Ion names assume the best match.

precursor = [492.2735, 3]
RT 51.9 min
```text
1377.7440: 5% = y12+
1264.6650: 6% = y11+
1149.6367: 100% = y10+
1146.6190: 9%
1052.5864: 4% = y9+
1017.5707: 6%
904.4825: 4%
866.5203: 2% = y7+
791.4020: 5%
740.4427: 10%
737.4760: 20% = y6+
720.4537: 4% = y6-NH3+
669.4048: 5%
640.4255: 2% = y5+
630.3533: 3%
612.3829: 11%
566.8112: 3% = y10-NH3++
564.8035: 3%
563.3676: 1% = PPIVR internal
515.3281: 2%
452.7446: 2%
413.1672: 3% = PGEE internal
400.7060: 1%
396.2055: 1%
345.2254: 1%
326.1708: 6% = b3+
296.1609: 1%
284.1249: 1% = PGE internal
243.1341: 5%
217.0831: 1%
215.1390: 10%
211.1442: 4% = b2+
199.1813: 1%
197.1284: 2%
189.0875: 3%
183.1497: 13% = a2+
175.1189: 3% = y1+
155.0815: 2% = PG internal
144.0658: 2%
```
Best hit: PLDPGEEPPIVRR
Conf.: 0.99
PTMs: none
Calculated mass: 1473.7940 Da
Precursor error: +3.2 ppm
Matched intensity: 67%
Bond coverage: 8 of 12
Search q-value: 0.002
Taxon: Homo sapiens
Observed mass: 1473.799 Da

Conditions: The origin of the sample is Homo sapiens. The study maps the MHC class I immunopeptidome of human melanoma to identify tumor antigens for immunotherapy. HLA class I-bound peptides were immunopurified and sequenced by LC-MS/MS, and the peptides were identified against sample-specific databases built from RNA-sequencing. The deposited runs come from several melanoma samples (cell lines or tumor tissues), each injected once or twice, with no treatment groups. Experimental condition: extract: MHC class I immunoprecipitated peptides. The analysis was done without digesting the sample with a protease. Instrument of acquisition: orbitrap.